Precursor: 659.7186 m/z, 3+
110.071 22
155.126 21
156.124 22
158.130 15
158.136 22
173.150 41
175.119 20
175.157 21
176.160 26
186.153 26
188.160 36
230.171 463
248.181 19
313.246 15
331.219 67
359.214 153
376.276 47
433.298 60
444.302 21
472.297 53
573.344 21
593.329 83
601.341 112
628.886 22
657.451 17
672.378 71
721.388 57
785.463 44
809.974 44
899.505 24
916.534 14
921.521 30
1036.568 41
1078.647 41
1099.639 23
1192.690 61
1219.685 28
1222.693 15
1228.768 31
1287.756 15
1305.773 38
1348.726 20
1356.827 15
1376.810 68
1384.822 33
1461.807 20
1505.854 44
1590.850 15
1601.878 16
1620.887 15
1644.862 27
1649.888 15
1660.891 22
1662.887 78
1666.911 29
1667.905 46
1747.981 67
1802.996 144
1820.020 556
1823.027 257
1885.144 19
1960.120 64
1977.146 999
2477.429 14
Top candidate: (tmt)-ELEALNK(tmt)QC(cam)GK(tmt)
Reliability: 99%
Mods: a TMT 6/10/11-plex tag on the N-terminus, a TMT 6/10/11-plex tag on K7, carbamidomethylation on C9 and a TMT 6/10/11-plex tag on K11
Calculated mass: 1976.1333 Da
Mass error: +0.3 ppm
Share of listed intensity explained: 58%
Bond coverage: 10 of 10
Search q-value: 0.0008
From protein: Microtubule-actin cross-linking factor 1, isoforms 1/2/3/4/5 (MACF1, Q9UPN3)
Protein positions: 5206-5216
Species: Homo sapiens
Measured neutral mass: 1976.134 Da
Order not fixed by the main ion series: none
What each peak is: [(376.276, "y1"), (433.298, "y2"), (593.329, "y3"), (721.388, "y4"), (1078.647, "y5"), (1192.690, "y6"), (1305.773, "y7"), (1376.810, "y8"), (1505.854, "y9"), (809.974, "y10++"), (359.214, "b1"), (472.297, "b2"), (601.341, "b3"), (672.378, "b4"), (785.463, "b5"), (899.505, "b6"), (628.886, "b7++"), (1384.822, "b8"), (1601.878, "b10"), (331.219, "a1"), (444.302, "a2"), (573.344, "a3"), (1356.827, "a8"), (1977.146, "p"), (230.171, "intact tag")]

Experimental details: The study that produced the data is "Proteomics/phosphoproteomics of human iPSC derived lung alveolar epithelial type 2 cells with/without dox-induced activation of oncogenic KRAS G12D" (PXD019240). The sample analysed here came from Homo sapiens. Sample details: strain: iPSC line with NKX2-1 GFP and SFTPC tdTomato reporters; material: iPSC-derived alveolar epithelial type 2 cells; genotype: doxycycline-inducible KRAS G12D in AAVS1; extract: whole proteome; tmt mix: doxycycline vs vehicle. enzyme=trypsin. Instrument used: Q Exactive HF-X. Fragment m/z values are singly charged equivalents where a charge could be assigned, and as recorded otherwise.